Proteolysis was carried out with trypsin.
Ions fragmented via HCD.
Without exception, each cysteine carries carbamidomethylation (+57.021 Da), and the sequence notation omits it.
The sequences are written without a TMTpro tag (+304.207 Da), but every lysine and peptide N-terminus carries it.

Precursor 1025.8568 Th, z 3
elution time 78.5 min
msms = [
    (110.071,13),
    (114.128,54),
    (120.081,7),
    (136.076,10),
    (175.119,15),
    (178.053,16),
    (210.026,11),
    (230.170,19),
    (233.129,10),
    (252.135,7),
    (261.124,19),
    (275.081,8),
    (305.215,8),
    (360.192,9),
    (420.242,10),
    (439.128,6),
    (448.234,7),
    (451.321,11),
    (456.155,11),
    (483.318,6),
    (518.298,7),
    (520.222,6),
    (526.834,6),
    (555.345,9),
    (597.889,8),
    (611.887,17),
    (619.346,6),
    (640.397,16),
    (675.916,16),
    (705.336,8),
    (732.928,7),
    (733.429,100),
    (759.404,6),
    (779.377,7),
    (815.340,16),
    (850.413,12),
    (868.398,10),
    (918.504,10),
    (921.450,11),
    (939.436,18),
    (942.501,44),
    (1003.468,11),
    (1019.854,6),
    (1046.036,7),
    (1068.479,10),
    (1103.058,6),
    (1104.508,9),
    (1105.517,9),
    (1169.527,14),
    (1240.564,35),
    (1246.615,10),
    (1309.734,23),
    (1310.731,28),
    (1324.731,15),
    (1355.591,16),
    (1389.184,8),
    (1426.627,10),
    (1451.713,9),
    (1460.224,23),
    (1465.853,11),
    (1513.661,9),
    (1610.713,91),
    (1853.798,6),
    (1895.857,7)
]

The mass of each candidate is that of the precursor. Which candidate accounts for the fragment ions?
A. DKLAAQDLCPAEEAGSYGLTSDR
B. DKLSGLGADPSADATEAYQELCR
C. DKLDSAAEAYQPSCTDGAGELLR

Candidate B. Matched fragment ions of the b and y series: 4 for A, 23 for B and 3 for C.

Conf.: 99%
Explained peaks:
ion	m/z
Y immonium	136.076
y1	175.119
tag ion	305.215
b1	420.242
y3	448.234
b3(2+)	483.318
b4(2+)	526.834
b5(2+)	555.345
b6(2+)	611.887
b7(2+)	640.397
b8(2+)	675.916
y5	705.336
b9(2+)	733.429
y6	868.398
b13(2+)	918.504
y7	939.436
precursor-18(3+)	1019.854
y8	1068.479
y9	1169.527
y10	1240.564
y11	1355.591
y12	1426.627
b9	1465.853
y13	1513.661
y14	1610.713
y17	1853.798